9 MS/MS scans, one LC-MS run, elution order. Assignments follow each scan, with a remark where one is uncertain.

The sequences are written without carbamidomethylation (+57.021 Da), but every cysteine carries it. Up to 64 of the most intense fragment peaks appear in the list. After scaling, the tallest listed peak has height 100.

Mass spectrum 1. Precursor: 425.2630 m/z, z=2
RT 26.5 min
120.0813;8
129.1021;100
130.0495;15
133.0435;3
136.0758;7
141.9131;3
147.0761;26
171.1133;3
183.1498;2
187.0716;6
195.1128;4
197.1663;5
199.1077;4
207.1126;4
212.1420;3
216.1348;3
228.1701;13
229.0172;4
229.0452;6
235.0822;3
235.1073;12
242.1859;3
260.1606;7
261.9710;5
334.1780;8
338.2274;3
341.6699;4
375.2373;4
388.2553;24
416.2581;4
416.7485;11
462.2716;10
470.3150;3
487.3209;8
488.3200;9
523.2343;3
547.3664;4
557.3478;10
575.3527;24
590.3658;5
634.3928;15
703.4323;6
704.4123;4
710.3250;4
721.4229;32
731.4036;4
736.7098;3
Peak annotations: imm(F) at 120.0813, y(1)-NH3 at 130.0495, y(1) at 147.0761, b(2)-NH3 at 199.1077, b(2) at 216.1348, y(2) at 260.1606, internal SFV at 334.1780, internal FVK at 375.2373, y(3) at 388.2553, parent-H2O^2 at 416.2581, parent-NH3^2 at 416.7485, b(4) at 462.2716, y(4) at 487.3209, internal FVKL at 488.3200, b(5) at 590.3658, y(5) at 634.3928, y(6) at 721.4229
Best hit: KSFVKLQ
Confidence: near certain, 99%
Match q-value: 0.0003

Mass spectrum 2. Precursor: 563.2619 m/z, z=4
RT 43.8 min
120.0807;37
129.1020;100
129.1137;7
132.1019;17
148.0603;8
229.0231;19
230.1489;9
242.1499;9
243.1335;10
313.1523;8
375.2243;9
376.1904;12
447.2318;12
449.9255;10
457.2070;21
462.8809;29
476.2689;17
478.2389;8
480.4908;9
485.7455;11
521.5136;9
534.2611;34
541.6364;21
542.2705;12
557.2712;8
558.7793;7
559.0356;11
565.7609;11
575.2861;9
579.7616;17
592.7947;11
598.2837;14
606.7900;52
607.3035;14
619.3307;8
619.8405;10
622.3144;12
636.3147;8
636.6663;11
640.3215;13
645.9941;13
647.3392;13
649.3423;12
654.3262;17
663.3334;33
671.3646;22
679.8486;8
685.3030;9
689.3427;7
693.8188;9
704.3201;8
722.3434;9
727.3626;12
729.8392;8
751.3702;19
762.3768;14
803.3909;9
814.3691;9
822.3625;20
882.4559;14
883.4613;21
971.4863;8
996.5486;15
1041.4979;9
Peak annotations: y(1) at 148.0603, y(3) at 375.2243, b(11)^3 at 462.8809, y(4) at 476.2689, b(9)^2 at 579.7616, b(5)-NH3 at 598.2837, y(11)-NH3^2 at 606.7900, y(5) at 607.3035, b(10)^2 at 636.3147, b(11)-NH3^2 at 685.3030, b(11)^2 at 693.8188, y(6)-H2O at 704.3201, y(6) at 722.3434, b(14)^2 at 822.3625
Best hit: KNKEDQYDHLDAADMTKVE
Confidence: very likely, 90%
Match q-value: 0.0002

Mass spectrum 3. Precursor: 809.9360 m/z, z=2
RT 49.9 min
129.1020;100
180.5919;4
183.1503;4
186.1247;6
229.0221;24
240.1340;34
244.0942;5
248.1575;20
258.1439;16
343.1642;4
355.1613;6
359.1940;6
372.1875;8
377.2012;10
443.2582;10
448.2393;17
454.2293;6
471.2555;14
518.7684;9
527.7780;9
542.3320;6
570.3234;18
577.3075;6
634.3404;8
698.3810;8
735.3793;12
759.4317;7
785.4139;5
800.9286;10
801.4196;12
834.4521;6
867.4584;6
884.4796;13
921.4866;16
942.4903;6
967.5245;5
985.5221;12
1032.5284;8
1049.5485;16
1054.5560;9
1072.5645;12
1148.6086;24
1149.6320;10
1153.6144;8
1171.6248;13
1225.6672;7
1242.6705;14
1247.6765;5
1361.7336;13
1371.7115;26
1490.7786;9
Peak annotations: b(2)-H2O at 240.1340, internal EN at 244.0942, y(2) at 248.1575, b(2) at 258.1439, b(3)-NH3 at 355.1613, y(3)-H2O at 359.1940, b(3) at 372.1875, y(3) at 377.2012, a(4) at 443.2582, y(4) at 448.2393, b(4)-NH3 at 454.2293, b(4) at 471.2555, b(10)-H2O^2 at 527.7780, a(5) at 542.3320, b(5) at 570.3234, b(11)-H2O^2 at 577.3075, y(6) at 634.3404, b(6) at 698.3810, y(7) at 735.3793, b(7) at 785.4139, parent-H2O^2 at 800.9286, parent-NH3^2 at 801.4196, y(8) at 834.4521, b(8)-NH3 at 867.4584, b(8) at 884.4796, y(9) at 921.4866, b(9)-H2O at 967.5245, b(9) at 985.5221, y(10)-NH3 at 1032.5284, y(10) at 1049.5485, b(10)-H2O at 1054.5560, b(10) at 1072.5645, y(11) at 1148.6086, b(11)-H2O at 1153.6144, b(11) at 1171.6248, b(12) at 1242.6705, y(12) at 1247.6765, y(13) at 1361.7336, b(13) at 1371.7115, y(14) at 1490.7786
Best hit: KENVVQSVTSVAEKT
Confidence: near certain, 99%
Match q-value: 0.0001

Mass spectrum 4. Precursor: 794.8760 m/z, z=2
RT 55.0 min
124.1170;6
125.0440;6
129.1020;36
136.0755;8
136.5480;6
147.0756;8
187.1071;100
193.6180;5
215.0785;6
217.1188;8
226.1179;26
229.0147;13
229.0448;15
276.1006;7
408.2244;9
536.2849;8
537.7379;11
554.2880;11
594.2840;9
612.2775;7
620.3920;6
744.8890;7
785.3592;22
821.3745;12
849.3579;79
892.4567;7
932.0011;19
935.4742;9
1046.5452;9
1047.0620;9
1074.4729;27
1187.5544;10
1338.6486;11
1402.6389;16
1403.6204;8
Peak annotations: y(2) at 187.1071, internal PQ at 226.1179, b(10)^2 at 537.7379, b(11)^2 at 594.2840, b(8)-CH4SO at 785.3592, b(8) at 849.3579, b(10) at 1074.4729, b(11) at 1187.5544, b(13)-CH4SO at 1338.6486, b(13) at 1402.6389
Best hit: KM[Oxidation]ADCGGLPQISQPA
Confidence: very likely, 90%
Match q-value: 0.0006

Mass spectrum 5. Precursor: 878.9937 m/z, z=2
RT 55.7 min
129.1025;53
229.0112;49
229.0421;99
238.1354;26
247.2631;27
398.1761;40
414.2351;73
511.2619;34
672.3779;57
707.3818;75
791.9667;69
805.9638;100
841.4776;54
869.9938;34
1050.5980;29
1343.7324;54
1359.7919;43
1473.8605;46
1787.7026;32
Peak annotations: y(5) at 398.1761, b(4) at 414.2351, y(6) at 511.2619, y(14)^2 at 672.3779, y(8) at 707.3818, b(16)^2 at 805.9638, b(17)^2 at 841.4776, parent-H2O^2 at 869.9938, b(10) at 1050.5980, y(14) at 1343.7324, b(13) at 1359.7919, b(15) at 1473.8605
Best hit: KGLDPARVNVPVIGGHAG
Confidence: very likely, 90%
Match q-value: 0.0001

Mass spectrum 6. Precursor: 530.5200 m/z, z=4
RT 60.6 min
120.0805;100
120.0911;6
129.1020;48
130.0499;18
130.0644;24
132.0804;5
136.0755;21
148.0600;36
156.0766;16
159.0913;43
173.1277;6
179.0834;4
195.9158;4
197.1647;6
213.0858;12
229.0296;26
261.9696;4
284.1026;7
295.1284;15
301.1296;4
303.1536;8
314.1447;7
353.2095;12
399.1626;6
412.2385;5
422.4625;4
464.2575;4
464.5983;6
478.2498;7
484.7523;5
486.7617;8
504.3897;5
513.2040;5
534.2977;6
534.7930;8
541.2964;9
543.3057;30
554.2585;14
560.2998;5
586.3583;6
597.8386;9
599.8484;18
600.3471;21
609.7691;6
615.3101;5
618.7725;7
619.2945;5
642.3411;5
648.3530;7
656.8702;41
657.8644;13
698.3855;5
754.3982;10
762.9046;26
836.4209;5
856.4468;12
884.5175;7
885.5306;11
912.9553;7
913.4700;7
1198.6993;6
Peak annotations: imm(F) at 120.0805, y(1)-H2O at 130.0499, y(1) at 148.0600, imm(W) at 159.0913, internal PD at 213.0858, y(2) at 295.1284, internal WN at 301.1296, internal PDW at 399.1626, b(8)-NH3^2 at 478.2498, b(8)^2 at 486.7617, b(9)-H2O^2 at 534.2977, b(9)-NH3^2 at 534.7930, b(9)^2 at 543.3057, b(10)^2 at 599.8484, b(10)^2 13C at 600.3471, b(11)-NH3^2 at 648.3530, b(11)^2 at 656.8702, b(13)-NH3^2 at 754.3982, b(13)^2 at 762.9046, b(10) at 1198.6993
Best hit: KTKENRQSIINPDWNFE
Confidence: very likely, 90%
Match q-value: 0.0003

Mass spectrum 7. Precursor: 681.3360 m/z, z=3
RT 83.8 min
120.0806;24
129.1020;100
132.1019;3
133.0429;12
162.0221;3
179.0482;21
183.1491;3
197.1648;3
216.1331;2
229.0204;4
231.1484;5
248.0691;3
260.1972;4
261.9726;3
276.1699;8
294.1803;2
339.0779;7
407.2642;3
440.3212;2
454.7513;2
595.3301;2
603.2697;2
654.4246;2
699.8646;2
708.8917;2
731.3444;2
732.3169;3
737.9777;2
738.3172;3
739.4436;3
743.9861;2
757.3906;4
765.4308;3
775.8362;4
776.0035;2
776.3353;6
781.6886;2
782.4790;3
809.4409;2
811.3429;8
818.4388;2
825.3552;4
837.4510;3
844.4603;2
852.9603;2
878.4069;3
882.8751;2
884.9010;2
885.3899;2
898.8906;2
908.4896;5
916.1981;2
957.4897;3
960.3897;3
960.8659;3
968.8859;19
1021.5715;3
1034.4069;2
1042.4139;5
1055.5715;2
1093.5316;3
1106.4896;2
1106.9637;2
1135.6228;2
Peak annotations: imm(C(cam)) at 133.0429, y(1) at 179.0482, y(2) at 339.0779, b(4) at 440.3212, b(6) at 654.4246, b(12)^2 at 708.8917, b(13)^2 at 765.4308, b(7) at 782.4790, y(8)-H2O at 1042.4139
Best hit: KVLVVDQLSM[Oxidation]RMLSSCC
Confidence: toss-up, 55%
Also possible: KVLVVDQLSMRM[Oxidation]LSSCC (long shot, 35%)

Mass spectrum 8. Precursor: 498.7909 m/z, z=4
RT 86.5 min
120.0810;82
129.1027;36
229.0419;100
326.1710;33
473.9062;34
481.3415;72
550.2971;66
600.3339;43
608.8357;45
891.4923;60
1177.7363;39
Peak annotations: imm(F) at 120.0810, internal PID at 326.1710, y(4) at 550.2971, b(11)-NH3^2 at 600.3339, b(11)^2 at 608.8357, y(7) at 891.4923
Best hit: KRLLAGDHPIDLLLRDF
Confidence: toss-up, 60%

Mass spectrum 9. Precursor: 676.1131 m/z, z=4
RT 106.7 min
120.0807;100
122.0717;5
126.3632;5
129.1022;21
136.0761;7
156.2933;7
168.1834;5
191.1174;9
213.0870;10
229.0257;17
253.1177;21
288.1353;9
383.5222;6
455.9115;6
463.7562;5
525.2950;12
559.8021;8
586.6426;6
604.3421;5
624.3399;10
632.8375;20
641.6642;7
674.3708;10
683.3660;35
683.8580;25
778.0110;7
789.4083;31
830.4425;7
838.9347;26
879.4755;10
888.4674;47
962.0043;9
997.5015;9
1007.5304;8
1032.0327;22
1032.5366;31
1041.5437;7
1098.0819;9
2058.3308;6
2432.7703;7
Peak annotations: imm(F) at 120.0807, internal PD at 213.0870, y(2) at 253.1177, b(13)^3 at 455.9115, b(10)^2 at 525.2950, b(11)-H2O^2 at 559.8021, b(12)^2 at 632.8375, b(18)^3 at 641.6642, b(13)-H2O^2 at 674.3708, b(13)^2 at 683.3660, b(15)^2 at 789.4083, b(16)^2 at 838.9347, b(17)-H2O^2 at 879.4755, b(17)^2 at 888.4674, b(18)^2 at 962.0043, b(20)-H2O^2 at 1032.0327, b(20)-NH3^2 at 1032.5366
Best hit: KRGIHSAIDASQTPDVVFASILAAFS
Confidence: very likely, 90%
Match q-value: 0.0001

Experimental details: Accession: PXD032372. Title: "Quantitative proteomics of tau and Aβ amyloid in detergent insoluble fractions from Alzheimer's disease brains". Derived from Homo sapiens. Recorded for this sample: material: frontal cortex; clinical group: Alzheimer's disease. Protease for the digest: Lys-N. The instrument in this experiment was Orbitrap Eclipse; ions were fragmented by HCD.